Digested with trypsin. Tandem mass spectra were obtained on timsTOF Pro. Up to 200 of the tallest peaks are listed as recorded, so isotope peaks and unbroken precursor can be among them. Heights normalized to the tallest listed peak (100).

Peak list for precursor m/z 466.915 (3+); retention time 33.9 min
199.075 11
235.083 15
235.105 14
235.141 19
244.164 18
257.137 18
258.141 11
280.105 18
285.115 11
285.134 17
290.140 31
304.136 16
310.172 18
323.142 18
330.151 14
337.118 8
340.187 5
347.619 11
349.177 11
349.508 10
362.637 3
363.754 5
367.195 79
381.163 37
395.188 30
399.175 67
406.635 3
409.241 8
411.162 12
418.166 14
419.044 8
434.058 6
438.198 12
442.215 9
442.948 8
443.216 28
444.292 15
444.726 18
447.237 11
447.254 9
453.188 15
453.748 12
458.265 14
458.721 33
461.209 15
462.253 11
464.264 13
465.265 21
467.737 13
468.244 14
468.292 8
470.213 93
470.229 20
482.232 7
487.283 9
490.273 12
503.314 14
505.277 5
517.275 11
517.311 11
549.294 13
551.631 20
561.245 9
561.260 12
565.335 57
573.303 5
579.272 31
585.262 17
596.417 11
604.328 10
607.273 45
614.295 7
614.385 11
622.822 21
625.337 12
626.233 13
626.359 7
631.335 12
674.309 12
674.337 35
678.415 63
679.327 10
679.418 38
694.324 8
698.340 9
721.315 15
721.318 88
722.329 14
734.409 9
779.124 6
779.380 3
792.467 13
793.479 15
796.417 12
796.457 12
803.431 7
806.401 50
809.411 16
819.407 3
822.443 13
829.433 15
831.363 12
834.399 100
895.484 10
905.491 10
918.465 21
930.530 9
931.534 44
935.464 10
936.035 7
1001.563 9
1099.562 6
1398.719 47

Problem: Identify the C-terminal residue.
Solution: K, lysine.

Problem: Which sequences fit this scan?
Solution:
  HFNAHNLVVYGK - 0.99

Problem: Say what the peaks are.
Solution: 834.399 = b7; 470.213 = b4; 367.195 = y3; 399.175 = b3; 678.415 = y6; 565.335 = y5; 806.401 = a7; 1398.719 = precursor; 607.273 = b5; 679.418 = y6 13C; 381.163 = b3-H2O; 458.721 = b8-NH3^2; 622.822 = y11-NH3^2; 465.265 = y8^2; 257.137 = a2; 285.134 = b2; 304.136 = b5^2; 721.315 = b6; 453.188 = b4-NH3; 464.264 = internal-HNLV; 549.294 = y10-NH3^2; 792.467 = y7; 631.335 = y11^2

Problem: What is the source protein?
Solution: Butirosin biosynthesis protein H, N-terminal (SAMN05444388_101851, A0A1M6PZD4), residues 122 to 133 (not unique: other genes encoding it, 1).

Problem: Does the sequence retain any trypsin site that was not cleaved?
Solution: None were missed.

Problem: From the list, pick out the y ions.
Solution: y3, y5, y6, y7, y8 and y11.